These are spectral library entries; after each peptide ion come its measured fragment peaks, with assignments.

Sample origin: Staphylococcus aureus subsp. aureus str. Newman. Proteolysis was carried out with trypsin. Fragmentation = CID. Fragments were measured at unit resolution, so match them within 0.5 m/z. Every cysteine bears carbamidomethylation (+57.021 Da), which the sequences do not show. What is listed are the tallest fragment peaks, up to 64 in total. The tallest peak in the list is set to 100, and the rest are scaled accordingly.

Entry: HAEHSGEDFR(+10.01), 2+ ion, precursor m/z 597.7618
m/z 863.37 (I=100) <b8>
m/z 332.20 (I=89) <y2>
m/z 579.31 (I=88)
m/z 588.64 (I=61) <p-H2O++>
m/z 580.32 (I=37)
m/z 986.51 (I=33) <y8>
m/z 857.44 (I=25) <y7>
m/z 533.15 (I=20)
m/z 320.09 (I=16) <b3-H2O>
m/z 720.47 (I=15) <y6>
m/z 529.26 (I=15) <y9++>
m/z 385.21 (I=13)
m/z 562.35 (I=12) <b5>
m/z 845.40 (I=11) <b8-H2O>
m/z 864.48 (I=11) <b8 isotope>
m/z 561.16 (I=11)
m/z 553.34 (I=10)
m/z 314.11 (I=9)
m/z 533.96 (I=9)
m/z 574.61 (I=8)
m/z 425.47 (I=8)
m/z 209.11 (I=8) <b2>
m/z 575.51 (I=8)
m/z 1057.52 (I=7) <y9>
m/z 547.99 (I=7)
m/z 451.05 (I=7)
m/z 693.95 (I=7)
m/z 633.37 (I=7) <y5>
m/z 690.09 (I=6)
m/z 429.24 (I=6)
m/z 544.30 (I=6) <b5-H2O>
m/z 569.49 (I=6)
m/z 968.58 (I=6)
m/z 452.07 (I=5)
m/z 185.19 (I=5) <y1>
m/z 748.39 (I=5) <b7>
m/z 582.18 (I=5)
m/z 858.48 (I=5) <y7 isotope>
m/z 331.27 (I=5)
m/z 535.32 (I=5)
m/z 338.20 (I=5) <b3>
m/z 576.41 (I=5)
m/z 568.70 (I=5)
m/z 524.42 (I=5)
m/z 703.87 (I=5)
m/z 635.50 (I=5)
m/z 483.28 (I=5)
m/z 987.51 (I=5) <y8 isotope>
m/z 511.60 (I=4)
m/z 469.37 (I=4)
m/z 424.53 (I=4)
m/z 583.09 (I=4)
m/z 660.13 (I=4)
m/z 475.31 (I=4) <b4>
m/z 672.66 (I=4)
m/z 570.41 (I=4)
m/z 432.37 (I=4)
m/z 581.37 (I=4)
m/z 470.32 (I=4)
m/z 726.29 (I=4)
m/z 587.12 (I=4)
m/z 447.25 (I=4)
m/z 296.19 (I=4)
m/z 526.35 (I=4)
Probability correct: 99%

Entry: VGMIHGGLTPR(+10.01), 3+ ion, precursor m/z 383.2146
m/z 524.82 (I=100) <y10++>
m/z 496.30 (I=30) <y4>
m/z 430.86 (I=6) <y8++>
m/z 374.32 (I=4)
m/z 515.74 (I=3) <y10-H2O++>
m/z 488.61 (I=3)
m/z 365.23 (I=2)
m/z 269.77 (I=2) <b5++>
m/z 157.05 (I=2)
m/z 610.39 (I=2) <y6>
m/z 369.24 (I=2)
m/z 339.20 (I=2)
m/z 282.19 (I=1)
m/z 367.36 (I=1)
m/z 460.87 (I=1)
m/z 512.59 (I=1)
m/z 431.92 (I=1)
Probability correct: 99%